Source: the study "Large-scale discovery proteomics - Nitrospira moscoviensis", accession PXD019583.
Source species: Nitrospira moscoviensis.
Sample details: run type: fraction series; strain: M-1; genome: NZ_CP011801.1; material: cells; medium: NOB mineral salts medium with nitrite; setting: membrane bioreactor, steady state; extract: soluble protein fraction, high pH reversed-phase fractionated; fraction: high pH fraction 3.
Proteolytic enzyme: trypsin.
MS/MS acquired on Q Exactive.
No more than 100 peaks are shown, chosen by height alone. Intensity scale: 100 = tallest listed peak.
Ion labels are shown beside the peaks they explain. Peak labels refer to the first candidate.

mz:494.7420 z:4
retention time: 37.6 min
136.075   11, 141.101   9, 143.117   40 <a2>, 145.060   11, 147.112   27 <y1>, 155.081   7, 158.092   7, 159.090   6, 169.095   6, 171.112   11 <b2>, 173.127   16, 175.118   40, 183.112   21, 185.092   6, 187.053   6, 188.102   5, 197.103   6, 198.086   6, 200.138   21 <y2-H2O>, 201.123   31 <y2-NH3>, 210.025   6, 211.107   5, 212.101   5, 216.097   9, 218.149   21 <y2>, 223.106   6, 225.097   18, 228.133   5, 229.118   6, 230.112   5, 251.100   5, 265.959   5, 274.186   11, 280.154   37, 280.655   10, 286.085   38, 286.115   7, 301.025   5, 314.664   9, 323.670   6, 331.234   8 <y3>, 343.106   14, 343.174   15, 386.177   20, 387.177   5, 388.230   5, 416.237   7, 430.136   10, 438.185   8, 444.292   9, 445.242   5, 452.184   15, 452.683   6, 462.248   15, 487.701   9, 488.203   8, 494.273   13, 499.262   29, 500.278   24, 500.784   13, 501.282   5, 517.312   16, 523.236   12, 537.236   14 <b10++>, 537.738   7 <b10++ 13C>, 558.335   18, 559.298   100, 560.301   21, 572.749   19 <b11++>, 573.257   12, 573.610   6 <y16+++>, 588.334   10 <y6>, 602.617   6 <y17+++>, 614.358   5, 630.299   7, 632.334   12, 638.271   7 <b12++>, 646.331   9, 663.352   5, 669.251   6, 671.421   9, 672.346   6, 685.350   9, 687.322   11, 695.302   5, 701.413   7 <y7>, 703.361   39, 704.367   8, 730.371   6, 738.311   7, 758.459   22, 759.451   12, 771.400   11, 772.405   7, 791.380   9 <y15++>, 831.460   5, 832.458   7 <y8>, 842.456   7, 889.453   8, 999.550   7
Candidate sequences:
#1 AVSHEEEGPHAMLGAELAK, probability 99%
Mods: none | Elemental formula: C84H134N24O29S | Monoisotopic mass: 1974.9469 Da | Precursor error: -4.1 ppm | Share of listed intensity explained: 20% | Backbone bonds with an ion: 10 of 18 | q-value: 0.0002 | Measured neutral mass: 1974.939 Da